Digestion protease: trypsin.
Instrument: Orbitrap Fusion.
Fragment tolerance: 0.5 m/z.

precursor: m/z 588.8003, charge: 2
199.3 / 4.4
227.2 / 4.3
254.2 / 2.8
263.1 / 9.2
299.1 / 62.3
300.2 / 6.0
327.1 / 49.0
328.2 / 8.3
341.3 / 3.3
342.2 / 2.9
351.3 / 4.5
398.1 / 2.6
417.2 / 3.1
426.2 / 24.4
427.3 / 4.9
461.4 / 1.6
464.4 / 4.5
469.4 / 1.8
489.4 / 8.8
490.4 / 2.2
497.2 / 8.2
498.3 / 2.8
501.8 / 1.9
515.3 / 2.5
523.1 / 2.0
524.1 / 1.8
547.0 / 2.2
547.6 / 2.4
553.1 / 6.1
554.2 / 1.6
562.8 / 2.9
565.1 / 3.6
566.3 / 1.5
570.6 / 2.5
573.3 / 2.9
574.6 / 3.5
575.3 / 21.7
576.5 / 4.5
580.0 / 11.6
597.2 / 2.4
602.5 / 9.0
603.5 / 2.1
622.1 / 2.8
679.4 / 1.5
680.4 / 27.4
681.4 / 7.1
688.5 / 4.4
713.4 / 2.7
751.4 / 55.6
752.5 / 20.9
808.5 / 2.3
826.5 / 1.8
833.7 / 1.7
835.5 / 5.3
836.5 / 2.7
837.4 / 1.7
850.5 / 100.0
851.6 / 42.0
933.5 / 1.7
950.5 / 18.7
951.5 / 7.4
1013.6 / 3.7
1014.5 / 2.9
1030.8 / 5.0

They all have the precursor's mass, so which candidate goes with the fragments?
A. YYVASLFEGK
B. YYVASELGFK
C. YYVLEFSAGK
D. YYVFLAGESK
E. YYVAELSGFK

B: YYVASELGFK.

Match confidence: confident
Peak annotations: 850.5 y8+; 299.1 a2+; 751.4 y7+; 327.1 b2+; 851.6 y8+ isotope; 680.4 y6+; 426.2 b3+; 575.3 y5-H2O+; 752.5 y7+ isotope; 580.0 prec-H2O++; 497.2 b4+; 681.4 y6+ isotope; 427.3 b3+ isotope; 351.3 y3+; 464.4 y4+; 576.5 y5-H2O+ isotope; 1013.6 y9+; 1014.5 y9+ isotope; 498.3 b4+ isotope; 713.4 b6+; 808.5 b7-H2O+; 826.5 b7+